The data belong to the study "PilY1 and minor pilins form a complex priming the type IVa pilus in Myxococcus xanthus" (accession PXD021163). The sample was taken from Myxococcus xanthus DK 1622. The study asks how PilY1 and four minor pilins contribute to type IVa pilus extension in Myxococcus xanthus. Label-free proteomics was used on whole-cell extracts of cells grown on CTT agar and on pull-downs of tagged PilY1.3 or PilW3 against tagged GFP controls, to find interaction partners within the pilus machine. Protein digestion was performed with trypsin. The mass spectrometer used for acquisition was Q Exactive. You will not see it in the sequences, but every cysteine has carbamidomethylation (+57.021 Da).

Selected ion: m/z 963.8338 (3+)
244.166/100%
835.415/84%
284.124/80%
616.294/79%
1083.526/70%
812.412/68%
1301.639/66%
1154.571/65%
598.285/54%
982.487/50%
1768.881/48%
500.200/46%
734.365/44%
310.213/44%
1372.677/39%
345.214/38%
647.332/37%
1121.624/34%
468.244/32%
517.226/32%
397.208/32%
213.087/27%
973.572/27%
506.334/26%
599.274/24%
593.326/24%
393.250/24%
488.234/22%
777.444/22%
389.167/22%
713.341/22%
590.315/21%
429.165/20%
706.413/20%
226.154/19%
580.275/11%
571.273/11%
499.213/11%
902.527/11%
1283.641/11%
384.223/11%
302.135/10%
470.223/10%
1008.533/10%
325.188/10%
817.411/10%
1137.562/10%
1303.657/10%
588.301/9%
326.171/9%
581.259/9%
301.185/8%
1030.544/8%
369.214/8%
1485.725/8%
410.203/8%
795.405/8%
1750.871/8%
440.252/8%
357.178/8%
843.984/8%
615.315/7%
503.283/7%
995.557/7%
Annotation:
mz,ion
213.087,internal PD
226.154,y2-H2O
244.166,y2
284.124,internal PDA
302.135,internal TEA
310.213,internal PVL
326.171,internal LPD
345.214,y3
357.178,internal TGTP
384.223,y4-H2O
389.167,internal STEA
393.250,internal VPVP
397.208,internal EAVP
429.165,b4-NH3
468.244,internal PDALA
499.213,b5-H2O
500.200,b5-NH3
503.283,y5
506.334,internal PVPVL
517.226,b5
588.301,a6
590.315,y6
593.326,internal PVLPDA
598.285,b6-H2O
599.274,b6-NH3
615.315,internal PDALAF
616.294,b6
647.332,y7
713.341,b7
734.365,y8
812.412,b8
817.411,y9-H2O
835.415,y9
982.487,y10
1008.533,b10
1030.544,y21-H2O^2
1083.526,y11
1121.624,b11
1154.571,y12
1283.641,y13-H2O
1301.639,y13
1372.677,y14
1750.871,y18-H2O
1768.881,y18
Leading candidate: QSTEAVPVPVLPDALAFATFTSGSTGTPK, firm
Error: -0.4 ppm
Explained intensity: 86%
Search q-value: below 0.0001
Protein match: Non-ribosomal peptide synthetase/polyketide synthase (MXAN_3779, Q1D5W2)
Species: Myxococcus xanthus
Residues whose order the peaks leave open: Q1-A5, P9-V10, P12-L15, T25-G26, P28-K29